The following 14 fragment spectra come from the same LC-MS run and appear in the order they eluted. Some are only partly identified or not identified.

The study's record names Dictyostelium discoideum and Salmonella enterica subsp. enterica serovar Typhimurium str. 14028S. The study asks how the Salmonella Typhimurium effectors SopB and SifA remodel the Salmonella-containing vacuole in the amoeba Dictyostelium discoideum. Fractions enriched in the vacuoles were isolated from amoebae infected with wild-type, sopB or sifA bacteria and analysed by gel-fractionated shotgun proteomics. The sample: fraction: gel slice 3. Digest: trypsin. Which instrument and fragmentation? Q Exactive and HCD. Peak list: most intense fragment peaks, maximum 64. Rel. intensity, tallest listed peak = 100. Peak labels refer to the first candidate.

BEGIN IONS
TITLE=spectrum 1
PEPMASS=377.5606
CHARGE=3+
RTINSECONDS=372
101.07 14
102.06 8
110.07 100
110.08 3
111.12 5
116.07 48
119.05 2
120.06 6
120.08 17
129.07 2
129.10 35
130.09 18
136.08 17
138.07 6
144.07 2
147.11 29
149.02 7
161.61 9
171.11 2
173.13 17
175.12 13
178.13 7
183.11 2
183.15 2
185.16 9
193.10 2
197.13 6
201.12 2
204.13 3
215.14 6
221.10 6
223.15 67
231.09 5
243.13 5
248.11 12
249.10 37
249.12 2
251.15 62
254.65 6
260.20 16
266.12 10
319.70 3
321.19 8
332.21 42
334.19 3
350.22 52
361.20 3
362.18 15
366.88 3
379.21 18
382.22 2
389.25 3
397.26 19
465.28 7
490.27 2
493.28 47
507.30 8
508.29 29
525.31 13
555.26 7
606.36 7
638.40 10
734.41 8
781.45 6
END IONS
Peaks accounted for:
m/z 101.07: immonium Q
m/z 110.07: immonium H
m/z 129.10: y(1)-H2O
m/z 130.09: y(1)-NH3
m/z 147.11: y(1)
m/z 215.14: internal VE(me)-CO
m/z 223.15: a(2)
m/z 243.13: internal VE(me)
m/z 251.15: b(2)
m/z 254.65: y(4)-NH3++
m/z 260.20: y(2)
m/z 266.12: internal QH
m/z 319.70: y(5)++
m/z 332.21: b(3)-H2O
m/z 350.22: b(3)
m/z 379.21: internal IQH
m/z 382.22: y(6)-H2O++
m/z 397.26: y(3)
m/z 465.28: a(4)
m/z 493.28: b(4)
m/z 507.30: y(4)-H2O
m/z 508.29: y(4)-NH3
m/z 525.31: y(4)
m/z 606.36: b(5)
m/z 638.40: y(5)
m/z 734.41: b(6)
m/z 781.45: y(6)
Sequences that fit:
1. HIVE(me)IQHIK: 90%
Chemical formula: C52H87N15O13 | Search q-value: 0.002

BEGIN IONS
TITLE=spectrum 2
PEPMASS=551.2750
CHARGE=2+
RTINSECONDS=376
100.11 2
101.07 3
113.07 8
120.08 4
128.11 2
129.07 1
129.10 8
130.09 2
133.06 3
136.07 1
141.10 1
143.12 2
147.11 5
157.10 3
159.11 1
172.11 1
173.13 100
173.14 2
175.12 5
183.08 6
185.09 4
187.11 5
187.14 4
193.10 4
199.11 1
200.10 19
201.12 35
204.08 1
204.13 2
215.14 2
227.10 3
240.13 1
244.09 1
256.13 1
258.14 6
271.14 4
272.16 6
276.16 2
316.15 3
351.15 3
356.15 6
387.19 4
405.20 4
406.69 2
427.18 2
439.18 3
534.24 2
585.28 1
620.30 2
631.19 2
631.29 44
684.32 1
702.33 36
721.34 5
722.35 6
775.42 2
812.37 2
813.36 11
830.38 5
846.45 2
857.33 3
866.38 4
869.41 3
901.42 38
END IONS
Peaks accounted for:
m/z 101.07: immonium Q
m/z 129.10: y(1)-H2O
m/z 130.09: y(1)-NH3
m/z 147.11: y(1)
m/z 172.11: internal AQ-CO
m/z 173.13: a(2)
m/z 199.11: internal PE-CO
m/z 200.10: internal AQ
m/z 201.12: b(2)
m/z 227.10: internal PE
m/z 258.14: y(2)-H2O
m/z 271.14: internal AQA
m/z 272.16: b(3)
m/z 276.16: y(2)
m/z 316.15: y(5)++
m/z 356.15: internal PEE
m/z 387.19: y(3)-H2O
m/z 405.20: y(3)
m/z 406.69: y(7)-H2O++
m/z 427.18: internal APEE
m/z 534.24: y(4)
m/z 631.29: y(5)
m/z 684.32: y(6)-H2O
m/z 702.33: y(6)
m/z 812.37: y(7)-H2O
m/z 813.36: y(7)-NH3
m/z 830.38: y(7)
m/z 901.42: y(8)
Sequences that fit:
1. SIAQAPEET(fo)K: 90%
Chemical formula: C46H76N12O19 | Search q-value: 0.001

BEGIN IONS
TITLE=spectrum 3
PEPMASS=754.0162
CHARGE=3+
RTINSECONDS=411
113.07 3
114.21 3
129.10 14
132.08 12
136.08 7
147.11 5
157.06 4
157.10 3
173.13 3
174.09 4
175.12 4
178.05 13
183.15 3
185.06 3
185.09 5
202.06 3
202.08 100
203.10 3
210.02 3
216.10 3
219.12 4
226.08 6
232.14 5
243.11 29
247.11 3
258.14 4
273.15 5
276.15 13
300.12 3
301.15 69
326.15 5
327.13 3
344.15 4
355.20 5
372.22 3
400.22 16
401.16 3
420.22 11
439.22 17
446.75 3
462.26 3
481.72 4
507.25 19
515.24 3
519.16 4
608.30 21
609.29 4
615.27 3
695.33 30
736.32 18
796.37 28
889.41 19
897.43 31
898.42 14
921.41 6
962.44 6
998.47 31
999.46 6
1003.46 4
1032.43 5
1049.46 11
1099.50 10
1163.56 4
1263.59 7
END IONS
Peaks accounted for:
m/z 174.09: a(2)
m/z 175.12: y(1)
m/z 185.06: b(2)-NH3
m/z 185.09: internal TT-H2O
m/z 202.08: b(2)
m/z 203.10: internal TT
m/z 216.10: internal TN
m/z 232.14: y(2)
m/z 273.15: a(3)
m/z 301.15: b(3)
m/z 372.22: a(4)
m/z 400.22: b(4)
m/z 420.22: y(4)
m/z 507.25: y(5)
m/z 515.24: b(5)
m/z 608.30: y(6)
m/z 695.33: y(7)
m/z 796.37: y(8)
m/z 897.43: y(9)
m/z 921.41: y(18)-H2O++
m/z 998.47: y(10)
m/z 1099.50: y(11)
Sequences that fit:
1. SNVVDTTTNNNTTTTSTSSTGR via the M+1 peak: 98%
Chemical formula: C86H147N29O42 | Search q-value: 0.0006

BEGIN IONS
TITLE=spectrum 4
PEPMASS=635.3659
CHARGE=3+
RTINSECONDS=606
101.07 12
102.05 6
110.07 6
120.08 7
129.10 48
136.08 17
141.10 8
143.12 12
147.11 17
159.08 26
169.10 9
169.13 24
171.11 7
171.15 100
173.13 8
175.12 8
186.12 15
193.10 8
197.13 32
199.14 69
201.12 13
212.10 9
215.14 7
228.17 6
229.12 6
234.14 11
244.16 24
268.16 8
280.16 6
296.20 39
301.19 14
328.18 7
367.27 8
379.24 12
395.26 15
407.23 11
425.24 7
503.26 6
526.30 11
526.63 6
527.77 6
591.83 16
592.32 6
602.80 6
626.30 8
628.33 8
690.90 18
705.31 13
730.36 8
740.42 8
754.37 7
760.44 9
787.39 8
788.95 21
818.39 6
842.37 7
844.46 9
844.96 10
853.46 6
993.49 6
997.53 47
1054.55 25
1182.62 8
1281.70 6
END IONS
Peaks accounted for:
m/z 101.07: immonium Q
m/z 102.05: immonium E
m/z 129.10: y(1)-H2O
m/z 147.11: y(1)
m/z 171.15: a(2)
m/z 199.14: b(2)
m/z 244.16: y(2)
m/z 268.16: internal PAV
m/z 296.20: internal PVV
m/z 328.18: b(3)
m/z 395.26: internal PVVV
m/z 407.23: b(4)-H2O
m/z 425.24: b(4)
m/z 526.30: y(14)+++
m/z 527.77: y(9)++
m/z 591.83: y(10)++
m/z 690.90: y(12)++
m/z 740.42: y(13)++
m/z 787.39: y(6)
m/z 788.95: y(14)++
m/z 844.46: y(15)-H2O++
m/z 844.96: y(15)-NH3++
m/z 853.46: y(15)++
m/z 1054.55: y(9)
m/z 1182.62: y(10)
m/z 1281.70: y(11)
Sequences that fit:
1. VVEPVVVKPAVTE(cam)QQPK: 55%
2. VVEPVVVK(cam)PAVTEQQPK: 10%
Too few site-determining ions to place the modification firmly.

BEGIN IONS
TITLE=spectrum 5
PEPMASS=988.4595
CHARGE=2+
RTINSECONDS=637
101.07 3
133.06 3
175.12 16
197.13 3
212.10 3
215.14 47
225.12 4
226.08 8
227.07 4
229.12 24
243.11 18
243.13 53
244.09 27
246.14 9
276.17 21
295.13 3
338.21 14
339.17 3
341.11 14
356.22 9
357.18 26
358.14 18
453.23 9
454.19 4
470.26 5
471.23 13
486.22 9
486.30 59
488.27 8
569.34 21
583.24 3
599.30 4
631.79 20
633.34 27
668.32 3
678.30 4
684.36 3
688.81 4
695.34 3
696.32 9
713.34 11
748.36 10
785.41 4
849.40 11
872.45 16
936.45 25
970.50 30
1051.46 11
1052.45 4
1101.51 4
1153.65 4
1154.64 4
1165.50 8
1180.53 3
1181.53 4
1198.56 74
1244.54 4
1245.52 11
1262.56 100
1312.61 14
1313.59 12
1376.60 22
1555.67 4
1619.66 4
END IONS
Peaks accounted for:
m/z 101.07: immonium Q
m/z 175.12: y(1)
m/z 212.10: internal NP
m/z 215.14: a(2)
m/z 225.12: b(2)-H2O
m/z 229.12: internal ID
m/z 243.11: internal QN
m/z 243.13: b(2)
m/z 244.09: internal DQ
m/z 276.17: y(2)
m/z 338.21: b(3)-H2O
m/z 356.22: b(3)
m/z 357.18: internal IDQ
m/z 358.14: internal DQN
m/z 453.23: b(4)-H2O
m/z 470.26: internal IIDQ
m/z 486.30: y(4)
m/z 569.34: y(5)-CH4SO
m/z 599.30: b(5)
m/z 631.79: y(11)++
m/z 633.34: y(5)
m/z 684.36: y(6)-CH4SO
m/z 688.81: y(12)++
m/z 695.34: b(6)-H2O
m/z 696.32: b(6)-NH3
m/z 713.34: b(6)
m/z 748.36: y(6)
m/z 785.41: y(7)-CH4SO
m/z 849.40: y(7)
m/z 872.45: y(8)-CH4SO
m/z 936.45: y(8)
m/z 1051.46: y(9)
m/z 1101.51: y(10)-CH4SO
m/z 1165.50: y(10)
m/z 1198.56: y(11)-CH4SO
m/z 1244.54: y(11)-H2O
m/z 1245.52: y(11)-NH3
m/z 1262.56: y(11)
m/z 1312.61: y(12)-CH4SO
m/z 1376.60: y(12)
Sequences that fit:
1. EIIDQNPNDSTDM(ox)PITR via the M+1 peak: 99%
Chemical formula: C80H131N23O33S | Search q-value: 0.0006

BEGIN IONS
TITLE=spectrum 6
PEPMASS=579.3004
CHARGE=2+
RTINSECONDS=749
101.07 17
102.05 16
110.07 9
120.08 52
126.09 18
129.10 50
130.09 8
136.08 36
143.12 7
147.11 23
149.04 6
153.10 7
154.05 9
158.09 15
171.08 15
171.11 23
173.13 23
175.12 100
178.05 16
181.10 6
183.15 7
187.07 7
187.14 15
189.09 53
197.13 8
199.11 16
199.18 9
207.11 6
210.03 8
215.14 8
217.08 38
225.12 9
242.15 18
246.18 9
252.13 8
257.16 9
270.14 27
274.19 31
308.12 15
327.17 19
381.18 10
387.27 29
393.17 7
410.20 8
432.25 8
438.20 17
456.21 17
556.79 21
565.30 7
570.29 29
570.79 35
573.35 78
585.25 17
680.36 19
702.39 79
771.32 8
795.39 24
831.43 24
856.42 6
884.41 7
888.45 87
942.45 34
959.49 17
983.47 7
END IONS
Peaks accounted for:
m/z 101.07: immonium Q
m/z 102.05: immonium E
m/z 158.09: y(1)-NH3
m/z 171.08: b(1)
m/z 175.12: y(1)
m/z 187.07: internal GE
m/z 242.15: a(2)
m/z 252.13: b(2)-H2O
m/z 257.16: y(2)-NH3
m/z 270.14: b(2)
m/z 274.19: y(2)
m/z 327.17: b(3)
m/z 387.27: y(3)
m/z 438.20: b(4)-H2O
m/z 456.21: b(4)
m/z 570.29: precursor-H2O++
m/z 570.79: precursor-NH3++
m/z 573.35: y(4)
m/z 585.25: b(5)
m/z 702.39: y(5)
m/z 771.32: b(6)
m/z 831.43: y(6)
m/z 856.42: a(7)
m/z 884.41: b(7)
m/z 888.45: y(7)
Sequences that fit:
1. (ac)-QVGEEWLVR: 90%
Chemical formula: C52H80N14O16 | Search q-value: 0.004

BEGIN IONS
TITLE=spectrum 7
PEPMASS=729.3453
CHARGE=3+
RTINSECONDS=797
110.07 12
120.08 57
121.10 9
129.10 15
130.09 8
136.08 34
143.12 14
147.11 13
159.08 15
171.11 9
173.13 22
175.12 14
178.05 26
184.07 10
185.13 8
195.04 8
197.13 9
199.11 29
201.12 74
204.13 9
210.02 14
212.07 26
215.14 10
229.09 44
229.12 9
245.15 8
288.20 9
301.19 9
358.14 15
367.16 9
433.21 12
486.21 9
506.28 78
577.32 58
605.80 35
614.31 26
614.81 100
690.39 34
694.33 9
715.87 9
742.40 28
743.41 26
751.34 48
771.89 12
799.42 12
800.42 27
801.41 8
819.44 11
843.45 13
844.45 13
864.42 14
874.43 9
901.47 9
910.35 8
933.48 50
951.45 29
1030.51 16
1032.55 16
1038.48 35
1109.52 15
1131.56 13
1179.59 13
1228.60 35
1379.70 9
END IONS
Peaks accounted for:
m/z 110.07: immonium H
m/z 136.08: immonium Y
m/z 212.07: b(2)-NH3
m/z 229.09: b(2)
m/z 358.14: b(3)
m/z 506.28: y(4)
m/z 577.32: y(5)
m/z 690.39: y(6)
m/z 771.89: y(13)++
m/z 819.44: y(7)
m/z 864.42: y(15)++
m/z 933.48: y(8)
m/z 1032.55: y(9)
m/z 1179.59: y(10)
m/z 1379.70: y(12)
Sequences that fit:
1. NNETGQYSLM(ox)VNELAPRPH: 99%
Chemical formula: C92H144N28O32S | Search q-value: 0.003

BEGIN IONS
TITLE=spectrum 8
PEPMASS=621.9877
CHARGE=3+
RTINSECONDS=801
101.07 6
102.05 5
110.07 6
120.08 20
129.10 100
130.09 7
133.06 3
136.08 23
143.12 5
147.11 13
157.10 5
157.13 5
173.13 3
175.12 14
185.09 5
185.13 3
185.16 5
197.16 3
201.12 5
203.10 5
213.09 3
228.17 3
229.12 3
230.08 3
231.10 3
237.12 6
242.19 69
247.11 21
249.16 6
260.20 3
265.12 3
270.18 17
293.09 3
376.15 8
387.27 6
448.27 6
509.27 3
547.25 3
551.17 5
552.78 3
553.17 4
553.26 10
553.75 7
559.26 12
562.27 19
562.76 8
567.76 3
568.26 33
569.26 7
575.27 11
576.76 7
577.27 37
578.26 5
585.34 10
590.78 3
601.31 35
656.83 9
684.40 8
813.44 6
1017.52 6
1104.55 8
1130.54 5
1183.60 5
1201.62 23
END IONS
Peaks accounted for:
m/z 102.05: immonium E
m/z 110.07: immonium H
m/z 120.08: immonium F
m/z 129.10: a(1)
m/z 130.09: y(1)-NH3
m/z 136.08: immonium Y
m/z 147.11: y(1)
m/z 157.10: b(1)
m/z 185.09: internal PS
m/z 201.12: internal EV-CO
m/z 203.10: internal TE-CO
m/z 213.09: internal TE-H2O
m/z 229.12: internal EV
m/z 231.10: internal TE
m/z 237.12: internal YT-CO
m/z 242.19: a(2)
m/z 247.11: internal YT-H2O
m/z 260.20: y(2)
m/z 265.12: internal YT
m/z 270.18: b(2)
m/z 448.27: y(4)
m/z 509.27: y(9)++
m/z 552.78: y(10)++
m/z 585.34: y(5)
m/z 601.31: y(11)++
m/z 656.83: y(12)-H2O++
m/z 684.40: y(6)
m/z 813.44: y(7)
m/z 1017.52: y(9)
m/z 1183.60: y(11)-H2O
m/z 1201.62: y(11)
Sequences that fit:
1. (cam)-VLYTEPSGFEVHSTIK: 90%
Chemical formula: C85H130N20O27 | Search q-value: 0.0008

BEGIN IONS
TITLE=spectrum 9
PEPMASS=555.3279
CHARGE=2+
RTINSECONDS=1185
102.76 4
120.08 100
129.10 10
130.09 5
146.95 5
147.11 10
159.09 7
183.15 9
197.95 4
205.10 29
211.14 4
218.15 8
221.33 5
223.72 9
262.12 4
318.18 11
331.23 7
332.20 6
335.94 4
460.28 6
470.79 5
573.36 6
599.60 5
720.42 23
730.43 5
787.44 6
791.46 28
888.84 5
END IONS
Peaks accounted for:
m/z 120.08: immonium F
m/z 129.10: y(1)-H2O
m/z 130.09: y(1)-NH3
m/z 147.11: y(1)
m/z 205.10: b(2)
m/z 218.15: y(2)
m/z 318.18: b(3)
m/z 331.23: y(3)
m/z 332.20: internal LAF
m/z 460.28: y(4)
m/z 573.36: y(5)
m/z 720.42: y(6)
m/z 791.46: y(7)
Sequences that fit:
1. FGLAFIELAK via the M+1 peak: 99%
Chemical formula: C55H85N11O13 | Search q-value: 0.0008

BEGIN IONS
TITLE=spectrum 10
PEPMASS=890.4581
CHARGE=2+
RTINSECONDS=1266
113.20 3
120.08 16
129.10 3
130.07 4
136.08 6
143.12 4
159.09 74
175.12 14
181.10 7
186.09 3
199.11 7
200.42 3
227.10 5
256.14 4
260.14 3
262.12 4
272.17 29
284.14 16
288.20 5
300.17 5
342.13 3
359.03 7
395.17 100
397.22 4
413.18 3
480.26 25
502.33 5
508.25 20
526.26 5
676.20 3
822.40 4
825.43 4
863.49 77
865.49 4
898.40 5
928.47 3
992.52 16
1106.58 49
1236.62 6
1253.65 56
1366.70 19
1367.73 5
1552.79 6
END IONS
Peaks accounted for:
m/z 120.08: immonium F
m/z 136.08: immonium Y
m/z 159.09: immonium W
m/z 175.12: y(1)
m/z 199.11: a(2)
m/z 227.10: b(2)
m/z 256.14: internal PW-CO
m/z 262.12: internal FN
m/z 272.17: internal WL-CO
m/z 284.14: internal PW
m/z 288.20: y(2)
m/z 300.17: internal WL
m/z 395.17: b(3)-H2O
m/z 397.22: internal PWL
m/z 413.18: b(3)
m/z 502.33: y(4)
m/z 508.25: b(4)-H2O
m/z 526.26: b(4)
m/z 825.43: y(13)++
m/z 863.49: y(7)
m/z 898.40: b(7)-H2O
m/z 992.52: y(8)
m/z 1106.58: y(9)
m/z 1236.62: y(10)-NH3
m/z 1253.65: y(10)
m/z 1552.79: y(12)
Sequences that fit:
1. EPWLFNEPYTTIIR via the M+1 peak: 99%
Chemical formula: C85H123N19O23 | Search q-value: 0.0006

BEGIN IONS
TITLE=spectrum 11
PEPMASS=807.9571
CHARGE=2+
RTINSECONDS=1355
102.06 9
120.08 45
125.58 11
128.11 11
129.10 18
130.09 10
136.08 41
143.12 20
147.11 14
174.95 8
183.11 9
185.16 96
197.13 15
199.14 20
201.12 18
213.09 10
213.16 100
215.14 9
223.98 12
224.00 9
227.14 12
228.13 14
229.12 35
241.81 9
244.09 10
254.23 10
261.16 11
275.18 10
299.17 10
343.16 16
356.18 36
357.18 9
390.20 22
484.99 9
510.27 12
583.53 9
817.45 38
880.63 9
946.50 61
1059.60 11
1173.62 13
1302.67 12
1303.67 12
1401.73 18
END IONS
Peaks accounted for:
m/z 102.06: immonium E
m/z 129.10: y(1)-H2O
m/z 130.09: y(1)-NH3
m/z 147.11: y(1)
m/z 183.11: internal SI-H2O
m/z 185.16: a(2)
m/z 199.14: internal VV
m/z 201.12: internal SI
m/z 213.16: b(2)
m/z 228.13: internal NI
m/z 229.12: internal VE
m/z 244.09: internal EN
m/z 343.16: internal VEN
m/z 817.45: y(7)
m/z 946.50: y(8)
m/z 1059.60: y(9)
m/z 1173.62: y(10)
m/z 1302.67: y(11)
m/z 1303.67: y(11) iso1
m/z 1401.73: y(12)
Sequences that fit:
1. LVVENIESIEDLLK via the M+1 peak: 99%
Chemical formula: C72H124N16O25 | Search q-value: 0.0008

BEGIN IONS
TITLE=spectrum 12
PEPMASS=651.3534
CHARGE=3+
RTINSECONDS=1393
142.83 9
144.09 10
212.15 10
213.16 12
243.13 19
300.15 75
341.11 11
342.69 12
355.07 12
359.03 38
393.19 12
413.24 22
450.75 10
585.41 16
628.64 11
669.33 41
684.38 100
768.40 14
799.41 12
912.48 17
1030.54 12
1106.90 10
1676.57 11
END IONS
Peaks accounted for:
m/z 243.13: b(2)
m/z 300.15: b(3)
m/z 342.69: y(6)++
m/z 413.24: b(4)
m/z 684.38: y(6)
m/z 799.41: y(7)
m/z 912.48: y(8)
Sequences that fit:
1. (fo)-TIGIVDGSGVLLDPQGLNR: 40%

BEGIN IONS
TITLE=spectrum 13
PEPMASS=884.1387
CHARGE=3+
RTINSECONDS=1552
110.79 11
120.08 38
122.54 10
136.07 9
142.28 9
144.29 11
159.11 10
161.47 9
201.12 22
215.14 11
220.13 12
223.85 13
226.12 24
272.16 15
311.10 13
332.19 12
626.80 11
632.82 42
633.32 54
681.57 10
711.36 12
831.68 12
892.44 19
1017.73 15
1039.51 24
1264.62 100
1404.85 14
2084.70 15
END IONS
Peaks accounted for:
m/z 120.08: immonium F
m/z 159.11: y(3)++
m/z 215.14: internal LT
m/z 226.12: internal PQ
m/z 632.82: y(11)++
m/z 633.32: y(11)++ iso1
m/z 892.44: y(8)
m/z 1039.51: y(9)
m/z 1264.62: y(11)
Sequences that fit:
1. DGSSVLLTAASVGIIPQFSTWSNGIK via the M+2 peak: 60%

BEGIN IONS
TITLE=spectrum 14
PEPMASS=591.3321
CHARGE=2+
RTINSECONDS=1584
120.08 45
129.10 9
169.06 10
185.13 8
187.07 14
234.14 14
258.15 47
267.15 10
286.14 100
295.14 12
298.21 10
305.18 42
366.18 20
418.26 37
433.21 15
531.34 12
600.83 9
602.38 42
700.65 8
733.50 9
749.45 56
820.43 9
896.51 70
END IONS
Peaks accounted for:
m/z 120.08: immonium F
m/z 129.10: y(1)-H2O
m/z 169.06: b(2)-H2O
m/z 187.07: b(2)
m/z 234.14: y(2)
m/z 258.15: a(3)
m/z 267.15: internal FF-CO
m/z 286.14: b(3)
m/z 295.14: internal FF
m/z 298.21: internal AIL
m/z 305.18: y(3)
m/z 366.18: internal FFA
m/z 418.26: y(4)
m/z 433.21: b(4)
m/z 531.34: y(5)
m/z 602.38: y(6)
m/z 749.45: y(7)
m/z 896.51: y(8)
Sequences that fit:
1. (fo)-SAVFFAILASK: 85%
Chemical formula: C57H88N12O15 | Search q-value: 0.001